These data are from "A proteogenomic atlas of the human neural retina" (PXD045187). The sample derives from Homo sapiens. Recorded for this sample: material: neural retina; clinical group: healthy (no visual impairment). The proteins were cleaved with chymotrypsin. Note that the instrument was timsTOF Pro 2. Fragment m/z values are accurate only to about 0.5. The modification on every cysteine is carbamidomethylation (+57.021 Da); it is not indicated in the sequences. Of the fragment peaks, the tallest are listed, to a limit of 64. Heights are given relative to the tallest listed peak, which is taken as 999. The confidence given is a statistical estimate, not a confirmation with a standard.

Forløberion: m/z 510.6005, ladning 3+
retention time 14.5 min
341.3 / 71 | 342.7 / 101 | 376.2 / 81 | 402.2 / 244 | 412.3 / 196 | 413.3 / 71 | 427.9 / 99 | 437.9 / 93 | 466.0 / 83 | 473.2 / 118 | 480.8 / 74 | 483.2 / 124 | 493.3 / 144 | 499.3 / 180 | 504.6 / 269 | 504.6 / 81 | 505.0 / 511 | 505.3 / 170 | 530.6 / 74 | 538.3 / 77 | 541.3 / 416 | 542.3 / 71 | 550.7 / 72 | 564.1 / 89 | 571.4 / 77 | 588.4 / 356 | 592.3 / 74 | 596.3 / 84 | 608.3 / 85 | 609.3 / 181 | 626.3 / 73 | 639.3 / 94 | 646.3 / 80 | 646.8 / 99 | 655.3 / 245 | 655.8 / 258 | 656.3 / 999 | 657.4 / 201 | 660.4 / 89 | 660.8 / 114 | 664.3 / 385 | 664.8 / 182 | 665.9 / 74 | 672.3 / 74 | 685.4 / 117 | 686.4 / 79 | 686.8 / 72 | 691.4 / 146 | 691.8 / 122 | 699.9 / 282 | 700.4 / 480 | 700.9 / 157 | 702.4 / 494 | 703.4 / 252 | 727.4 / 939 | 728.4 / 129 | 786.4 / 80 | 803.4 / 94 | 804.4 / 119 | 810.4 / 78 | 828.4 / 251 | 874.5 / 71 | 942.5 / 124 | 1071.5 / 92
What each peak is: 588.4 y5; 702.4 y6; 803.4 y7; 402.2 y7++; 874.5 y8; 437.9 y8++; 341.3 b3; 412.3 b4; 541.3 b5; 656.3 b6; 727.4 b7; 828.4 b8; 942.5 b9; 1071.5 b10; 664.3 b12++; 699.9 b13++; 571.4 y5-NH3; 685.4 y6-NH3; 786.4 y7-NH3; 639.3 b6-NH3; 810.4 b8-H2O; 655.3 b12-H2O++; 505.0 prec-H2O+++; 413.3 b4 13C; 542.3 b5 13C; 657.4 b6 13C; 703.4 y6 13C; 728.4 b7 13C
Call: RLAAEDATNEKQAL
Match confidence: 0.99
Runners-up: none
PTMs: none; Formula: C63H108N20O24; Explained intensity: 61%; Stretches of unproven order: R1-A3, K11-Q12